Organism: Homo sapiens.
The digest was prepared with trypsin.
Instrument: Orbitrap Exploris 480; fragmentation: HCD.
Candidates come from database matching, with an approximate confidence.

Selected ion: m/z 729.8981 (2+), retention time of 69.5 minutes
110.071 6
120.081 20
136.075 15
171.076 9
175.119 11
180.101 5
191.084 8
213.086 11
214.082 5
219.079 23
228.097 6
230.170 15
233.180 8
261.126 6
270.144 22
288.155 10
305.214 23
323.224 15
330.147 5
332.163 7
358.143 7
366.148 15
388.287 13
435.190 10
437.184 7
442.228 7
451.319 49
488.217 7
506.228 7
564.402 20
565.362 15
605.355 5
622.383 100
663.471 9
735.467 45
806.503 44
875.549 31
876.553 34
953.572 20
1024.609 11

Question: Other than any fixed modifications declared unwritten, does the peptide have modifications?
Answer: Yes, the peptide bears oxidation on M4 and a TMTpro tag on K11.

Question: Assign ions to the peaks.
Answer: 120.081 -> imm. F; 191.084 -> int(M[Oxidation]A-CO); 219.079 -> int(M[Oxidation]A); 261.126 -> int(IM[Oxidation]); 270.144 -> b3-H2O; 288.155 -> b3; 305.214 -> tag ion; 332.163 -> int(IM[Oxidation]A); 366.148 -> int(M[Oxidation]AF); 435.190 -> b4; 437.184 -> int(M[Oxidation]AFA); 442.228 -> b5-CH4SO; 451.319 -> y1; 488.217 -> b5-H2O; 506.228 -> b5; 565.362 -> y2; 605.355 -> y3-NH3; 622.383 -> y3; 735.467 -> y4; 806.503 -> y5; 953.572 -> y6; 1024.609 -> y7

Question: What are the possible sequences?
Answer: SSIM[Oxidation]AFAIGNK[TMTpro]
Chance of being right: 99%

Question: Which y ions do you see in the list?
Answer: y1, y2, y3, y4, y5, y6 and y7.

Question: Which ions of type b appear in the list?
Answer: b3, b4 and b5.

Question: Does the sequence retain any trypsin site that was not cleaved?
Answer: None present.

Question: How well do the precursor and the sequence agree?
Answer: From the calculated m/z, 729.9009, an error of -3.9 ppm follows.